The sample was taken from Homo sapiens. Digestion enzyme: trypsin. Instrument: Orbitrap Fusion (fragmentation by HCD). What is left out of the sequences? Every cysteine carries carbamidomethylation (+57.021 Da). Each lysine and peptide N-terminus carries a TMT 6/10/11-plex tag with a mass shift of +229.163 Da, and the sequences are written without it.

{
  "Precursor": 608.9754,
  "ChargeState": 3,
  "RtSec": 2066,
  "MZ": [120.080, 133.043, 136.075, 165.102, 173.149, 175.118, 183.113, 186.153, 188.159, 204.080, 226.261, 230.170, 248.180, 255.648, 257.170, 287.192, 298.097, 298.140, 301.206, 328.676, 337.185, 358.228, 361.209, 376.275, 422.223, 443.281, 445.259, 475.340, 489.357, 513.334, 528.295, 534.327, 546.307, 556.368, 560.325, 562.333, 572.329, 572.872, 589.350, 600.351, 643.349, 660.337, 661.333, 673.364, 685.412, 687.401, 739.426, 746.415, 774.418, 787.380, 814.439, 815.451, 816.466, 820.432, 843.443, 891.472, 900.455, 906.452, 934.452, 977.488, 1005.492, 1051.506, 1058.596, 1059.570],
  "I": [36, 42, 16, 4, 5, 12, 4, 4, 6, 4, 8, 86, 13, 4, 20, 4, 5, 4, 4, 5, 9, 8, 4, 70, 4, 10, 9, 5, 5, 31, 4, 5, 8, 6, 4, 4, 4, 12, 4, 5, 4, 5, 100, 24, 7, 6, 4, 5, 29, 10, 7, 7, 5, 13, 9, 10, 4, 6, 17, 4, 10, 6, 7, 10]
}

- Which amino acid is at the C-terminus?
  Lysine, written K.

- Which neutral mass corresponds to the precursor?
  The m/z less the proton mass (1.00728), all multiplied by 3, is 1823.904 Da.

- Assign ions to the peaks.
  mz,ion
376.275,y1
513.334,y2
257.170,y2^2+
673.364,y3
337.185,y3^2+
820.432,y4
891.472,y5
1051.506,y6
287.192,b1
358.228,b2
445.259,b3
546.307,b4
661.333,b5
774.418,b6
934.452,b7
1005.492,b8
328.676,y3-17^2+
528.295,b4-18
906.452,a7
977.488,a8
298.097,int. CH
120.080,immonium F
133.043,immonium C(cam)
230.170,cleaved tag

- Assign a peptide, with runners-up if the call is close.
  1) GASTDICAFCHK, secure, 99%

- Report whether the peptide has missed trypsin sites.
  There are none.

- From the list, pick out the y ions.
  y1, y2, y3, y4, y5 and y6.

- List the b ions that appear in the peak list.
  b1, b2, b3, b4, b5, b6, b7 and b8.

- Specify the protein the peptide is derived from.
  Filamin-binding LIM protein 1 (FBLIM1, Q8WUP2), residues 177 to 188.